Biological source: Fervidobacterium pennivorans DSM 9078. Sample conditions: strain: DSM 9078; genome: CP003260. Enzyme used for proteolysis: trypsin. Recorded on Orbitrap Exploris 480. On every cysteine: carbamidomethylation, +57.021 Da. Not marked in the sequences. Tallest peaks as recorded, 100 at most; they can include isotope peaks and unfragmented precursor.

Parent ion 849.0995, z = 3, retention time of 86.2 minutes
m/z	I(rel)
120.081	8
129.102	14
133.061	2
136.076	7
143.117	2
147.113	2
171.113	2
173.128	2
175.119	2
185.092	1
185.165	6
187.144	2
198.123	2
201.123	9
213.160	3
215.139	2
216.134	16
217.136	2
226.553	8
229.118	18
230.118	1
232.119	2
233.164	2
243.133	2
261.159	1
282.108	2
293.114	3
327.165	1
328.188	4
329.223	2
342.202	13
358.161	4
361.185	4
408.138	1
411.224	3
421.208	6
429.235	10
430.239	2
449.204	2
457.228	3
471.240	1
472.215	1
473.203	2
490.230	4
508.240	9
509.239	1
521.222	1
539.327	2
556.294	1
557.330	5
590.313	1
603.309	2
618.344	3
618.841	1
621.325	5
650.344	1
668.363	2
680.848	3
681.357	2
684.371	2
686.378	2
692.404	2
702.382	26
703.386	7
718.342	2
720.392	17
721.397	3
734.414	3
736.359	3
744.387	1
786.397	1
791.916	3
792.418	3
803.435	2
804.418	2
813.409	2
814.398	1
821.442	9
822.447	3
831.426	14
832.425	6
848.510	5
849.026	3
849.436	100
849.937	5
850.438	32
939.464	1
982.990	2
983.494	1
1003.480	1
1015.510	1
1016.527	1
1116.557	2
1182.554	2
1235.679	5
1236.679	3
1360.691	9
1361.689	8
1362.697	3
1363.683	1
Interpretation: IVDLEVVDNSTPFTSYYLKGER
How sure: 0.90
Modifications: none; Monoisotopic mass: 2544.2748 Da; Precursor error: +0.7 ppm; Cleavages seen: 7 of 21; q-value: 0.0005; From protein: Phosphoribosylformylglycinamidine synthase subunit PurQ (purQ, H9UD58); Observed mass: 2544.277 Da
Annotated peaks:
mz,ion
175.12,y1
361.19,y3
1015.51,y8
1116.56,y9
1360.69,y11
680.85,y11++
213.16,b2
328.19,b3
185.17,a2
120.08,immonium F
136.08,immonium Y
1361.69,y11 isotope
1362.70,y11 2nd isotope